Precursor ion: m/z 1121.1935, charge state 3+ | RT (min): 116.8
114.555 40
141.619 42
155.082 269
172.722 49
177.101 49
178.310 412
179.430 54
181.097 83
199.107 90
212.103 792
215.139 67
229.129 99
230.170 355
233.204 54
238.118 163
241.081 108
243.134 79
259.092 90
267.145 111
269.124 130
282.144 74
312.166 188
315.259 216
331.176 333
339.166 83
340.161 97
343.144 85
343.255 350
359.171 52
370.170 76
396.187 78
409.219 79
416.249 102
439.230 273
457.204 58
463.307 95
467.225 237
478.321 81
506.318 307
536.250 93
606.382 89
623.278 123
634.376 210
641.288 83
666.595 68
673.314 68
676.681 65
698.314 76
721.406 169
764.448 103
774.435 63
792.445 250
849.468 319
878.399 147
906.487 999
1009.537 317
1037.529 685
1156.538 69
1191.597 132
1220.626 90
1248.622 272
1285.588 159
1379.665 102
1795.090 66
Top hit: [TMT6plex]-LYQSAGGMPGGMPGGFPGGGAPPSGGASSGPTIEE 90%
Mods: a TMT 6/10/11-plex tag on the N-terminus
Molecular formula: C142[13C]4H222N37[15N]O49S2
Theoretical neutral mass: 3360.5594 Da
Error: -0.2 ppm
Share of listed intensity explained: 71%
Taxon: Mus musculus
Precursor neutral mass: 3360.559 Da
Labelled peaks: 1285.588 (y14+), 343.255 (b1+), 506.318 (b2+), 634.376 (b3+), 721.406 (b4+), 792.445 (b5+), 849.468 (b6+), 906.487 (b7+), 1037.529 (b8+), 1191.597 (b10+), 1248.622 (b11+), 1379.665 (b12+), 259.092 (y2-H2O+), 774.435 (b5-H2O+), 315.259 (a1+), 478.321 (a2+), 606.382 (a3+), 764.448 (a5+), 1009.537 (a8+), 1220.626 (a11+), 155.082 (PG internal), 181.097 (PT-H2O internal), 199.107 (PT internal), 212.103 (PGG internal), 215.139 (TI internal), 243.134 (IE internal), 269.124 (PGGG internal), 282.144 (PPS internal), 339.166 (PPSG internal), 340.161 (PGGGA internal), 343.144 (GGMP internal), 359.171 (PGGF internal), 370.170 (PSGGA internal), 396.187 (PPSGG internal), 457.204 (PSGGAS internal), 467.225 (PPSGGA internal), 230.170 (intact tag)

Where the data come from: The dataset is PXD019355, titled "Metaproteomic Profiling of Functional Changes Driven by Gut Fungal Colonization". The biological source of the sample is Mus musculus. Gnotobiotic mice were colonized with a bacterial consortium, a fungal consortium, both, or kept germ-free to study how gut fungi change the host proteome. Jejunal tissue was analysed with TMT 6-plex labelling, with several samples mixed in each run. Recorded for this sample: material: jejunal tissue. Protein cleavage by trypsin. MS/MS on Orbitrap Fusion Lumos, fragmentation by HCD.